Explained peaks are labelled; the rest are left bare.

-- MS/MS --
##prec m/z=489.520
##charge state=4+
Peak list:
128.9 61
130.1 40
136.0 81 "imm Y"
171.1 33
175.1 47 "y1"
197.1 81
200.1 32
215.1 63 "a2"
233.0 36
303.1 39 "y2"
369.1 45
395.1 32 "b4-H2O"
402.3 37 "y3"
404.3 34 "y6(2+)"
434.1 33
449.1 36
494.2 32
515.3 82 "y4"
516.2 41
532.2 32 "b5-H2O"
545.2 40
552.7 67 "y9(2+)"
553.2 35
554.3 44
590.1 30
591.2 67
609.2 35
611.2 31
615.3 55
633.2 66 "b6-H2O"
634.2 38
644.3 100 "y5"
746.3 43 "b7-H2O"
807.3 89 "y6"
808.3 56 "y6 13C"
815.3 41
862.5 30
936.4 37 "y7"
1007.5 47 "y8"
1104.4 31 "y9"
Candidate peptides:
1) EIGLHTLSPAEYEIVKR, near certain, 99%
Modifications: none; Elemental formula: C88H143N23O27; Calculated mass: 1954.0524 Da; Protein: Precorrin-8X methylmutase (Tery_3745, Q10Y76); Organism: Trichodesmium erythraeum; Measured neutral mass: 1954.051 Da

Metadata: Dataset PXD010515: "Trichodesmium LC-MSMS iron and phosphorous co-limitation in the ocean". Sample organism: Trichodesmium erythraeum IMS101. Proteins were proteolysed with trypsin. Mass spectrometer: Orbitrap Fusion. Fragments were measured at unit resolution, so match them within 0.5 m/z.